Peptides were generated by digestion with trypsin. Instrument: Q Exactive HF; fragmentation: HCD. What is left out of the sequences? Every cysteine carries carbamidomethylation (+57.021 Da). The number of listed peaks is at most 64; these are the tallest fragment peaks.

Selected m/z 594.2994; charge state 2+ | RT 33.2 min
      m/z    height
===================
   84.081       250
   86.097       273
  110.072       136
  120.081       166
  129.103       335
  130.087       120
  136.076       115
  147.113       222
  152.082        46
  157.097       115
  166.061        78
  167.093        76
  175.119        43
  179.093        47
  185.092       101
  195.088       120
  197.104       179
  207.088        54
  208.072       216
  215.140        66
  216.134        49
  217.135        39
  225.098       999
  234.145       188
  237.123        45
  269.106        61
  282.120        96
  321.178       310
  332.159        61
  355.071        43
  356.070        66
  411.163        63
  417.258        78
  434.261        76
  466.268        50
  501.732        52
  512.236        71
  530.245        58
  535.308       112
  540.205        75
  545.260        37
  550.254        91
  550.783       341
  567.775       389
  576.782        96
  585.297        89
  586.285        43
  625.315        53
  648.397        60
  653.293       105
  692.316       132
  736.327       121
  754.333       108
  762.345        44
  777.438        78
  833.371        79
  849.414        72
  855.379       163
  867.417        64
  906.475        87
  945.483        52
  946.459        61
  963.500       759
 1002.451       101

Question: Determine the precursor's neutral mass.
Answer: In daltons, 1186.584, from (m/z − 1.00728) × 2.

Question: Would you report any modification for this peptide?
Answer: Nope.

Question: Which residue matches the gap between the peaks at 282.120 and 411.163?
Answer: A difference of 129.043 is observed; it matches glutamate (E), residue mass 129.043.

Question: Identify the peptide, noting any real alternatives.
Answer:
#1 SHGEELTISSK: 0.99

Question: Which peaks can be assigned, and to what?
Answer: immonium K-NH3 = 84.081 | immonium L/I = 86.097 | immonium H = 110.072 | y1-H2O = 129.103 | y1-NH3 = 130.087 | y1 = 147.113 | internal HG-CO = 167.093 | internal HG = 195.088 | a2 = 197.104 | b2-H2O = 207.088 | internal LT = 215.140 | y2-H2O = 216.134 | b2 = 225.098 | y2 = 234.145 | b3 = 282.120 | y3 = 321.178 | b4 = 411.163 | y4 = 434.261 | b10-H2O++ = 512.236 | y5 = 535.308 | b5 = 540.205 | y10++ = 550.783 | precursor-H2O++ = 585.297 | y6 = 648.397 | b6 = 653.293 | b7-H2O = 736.327 | b7 = 754.333 | y7 = 777.438 | b8-H2O = 849.414 | b8 = 867.417 | y8 = 906.475 | y9-H2O = 945.483 | y9 = 963.500